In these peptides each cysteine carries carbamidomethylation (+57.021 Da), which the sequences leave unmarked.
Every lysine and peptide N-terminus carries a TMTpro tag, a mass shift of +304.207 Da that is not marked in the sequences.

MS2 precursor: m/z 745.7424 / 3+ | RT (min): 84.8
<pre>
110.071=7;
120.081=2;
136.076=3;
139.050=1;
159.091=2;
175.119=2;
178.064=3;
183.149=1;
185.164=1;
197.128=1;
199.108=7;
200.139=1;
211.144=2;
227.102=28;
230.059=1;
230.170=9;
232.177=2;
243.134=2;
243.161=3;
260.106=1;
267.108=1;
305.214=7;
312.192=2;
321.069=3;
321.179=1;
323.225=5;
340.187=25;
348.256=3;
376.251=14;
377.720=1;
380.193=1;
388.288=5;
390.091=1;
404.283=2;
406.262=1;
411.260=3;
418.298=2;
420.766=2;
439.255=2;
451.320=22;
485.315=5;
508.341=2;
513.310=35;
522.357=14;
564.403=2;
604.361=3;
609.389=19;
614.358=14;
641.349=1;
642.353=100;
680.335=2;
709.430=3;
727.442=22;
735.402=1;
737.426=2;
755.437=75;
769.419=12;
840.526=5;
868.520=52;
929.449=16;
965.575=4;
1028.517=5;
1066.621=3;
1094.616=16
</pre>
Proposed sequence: AHEILPELVCCSAK
Chance of being right: 0.99
Modifications: only the fixed ones | Theoretical neutral mass: 2234.2048 Da | Precursor mass error: +0.2 ppm | Share of listed intensity explained: 88% | Bond coverage: 13 of 13 | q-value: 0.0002 | Precursor neutral mass: 2234.205 Da | Order not shown by the fragments: none
Marked peaks: 110.071: immonium H; 183.149: internal LP-CO; 199.108: internal PE-CO; 211.144: internal LP; 227.102: internal PE; 243.134: internal EI; 260.106: internal VC; 267.108: internal HE; 305.214: cleaved tag; 321.069: internal CC; 340.187: internal LPE; 348.256: a1; 376.251: b1; 380.193: internal HEI; 439.255: internal PELV; 451.320: y1; 485.315: a2; 513.310: b2; 522.357: y2; 609.389: y3; 614.358: a3; 642.353: b3; 727.442: a4; 737.426: b4-H2O; 755.437: b4; 769.419: y4; 840.526: a5; 868.520: b5; 929.449: y5; 965.575: b6; 1028.517: y6; 1066.621: a7; 1094.616: b7

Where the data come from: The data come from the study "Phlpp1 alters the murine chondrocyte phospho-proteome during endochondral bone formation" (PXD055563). In terms of species, the sample is from Mus musculus. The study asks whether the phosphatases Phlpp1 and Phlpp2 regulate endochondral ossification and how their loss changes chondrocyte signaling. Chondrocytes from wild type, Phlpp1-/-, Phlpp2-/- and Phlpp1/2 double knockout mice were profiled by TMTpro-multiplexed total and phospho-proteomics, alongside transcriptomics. Experimental condition: material: chondrocytes; extract: total protein (unenriched); fraction: 07. Digested with trypsin. Data were collected on Orbitrap Fusion Lumos.